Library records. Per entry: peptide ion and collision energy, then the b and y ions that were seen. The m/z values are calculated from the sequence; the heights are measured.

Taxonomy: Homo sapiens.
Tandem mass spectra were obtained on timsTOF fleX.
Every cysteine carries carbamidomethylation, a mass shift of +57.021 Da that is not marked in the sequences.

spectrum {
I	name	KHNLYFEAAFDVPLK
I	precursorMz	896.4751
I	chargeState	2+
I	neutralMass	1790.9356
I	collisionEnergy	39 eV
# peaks
266.161 / 44% <b2>
357.250 / 81% <y3>
380.204 / 31% <b3>
456.318 / 47% <y4>
493.288 / 47% <b4>
656.352 / 100% <b5>
718.413 / 53% <y6>
789.451 / 22% <y7>
803.420 / 73% <b6>
860.488 / 16% <y8>
989.530 / 31% <y9>
1003.500 / 21% <b8>
1074.537 / 27% <b9>
1136.599 / 46% <y10>
1221.605 / 40% <b10>
1299.662 / 36% <y11>
1336.632 / 9% <b11>
1435.700 / 18% <b12>
}

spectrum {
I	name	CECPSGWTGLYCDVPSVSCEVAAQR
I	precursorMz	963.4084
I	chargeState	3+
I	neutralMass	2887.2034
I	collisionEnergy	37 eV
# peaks
374.215 / 70% <y3>
445.252 / 10% <y4>
450.111 / 98% <b3>
602.293 / 54% <y11++>
634.196 / 48% <b5>
870.888 / 77% <y15++>
877.297 / 23% <b7>
920.425 / 58% <y8>
978.344 / 27% <b8>
1148.450 / 10% <b10>
1203.579 / 100% <y11>
1685.639 / 55% <b14>
}

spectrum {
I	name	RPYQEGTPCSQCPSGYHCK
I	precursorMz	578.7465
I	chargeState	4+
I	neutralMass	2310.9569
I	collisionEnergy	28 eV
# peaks
254.161 / 14% <b2>
307.143 / 27% <y2>
366.177 / 18% <b6++>
416.701 / 38% <b7++>
417.224 / 12% <b3>
424.690 / 16% <y7++>
444.202 / 12% <y3>
465.227 / 8% <b8++>
504.705 / 21% <y8++>
545.243 / 11% <b9++>
545.283 / 23% <b4>
568.734 / 6% <y9++>
588.759 / 7% <b10++>
607.266 / 13% <y4>
612.250 / 30% <y10++>
652.788 / 14% <b11++>
664.287 / 29% <y5>
674.326 / 32% <b5>
692.266 / 20% <y11++>
731.347 / 52% <b6>
732.803 / 17% <b12++>
740.792 / 100% <y12++>
751.319 / 39% <y6>
791.316 / 22% <y13++>
819.827 / 11% <y14++>
832.395 / 75% <b7>
848.372 / 45% <y7>
884.348 / 13% <y15++>
929.448 / 10% <b8>
1008.403 / 15% <y8>
1136.461 / 8% <y9>
1223.493 / 17% <y10>
1304.569 / 7% <b11>
}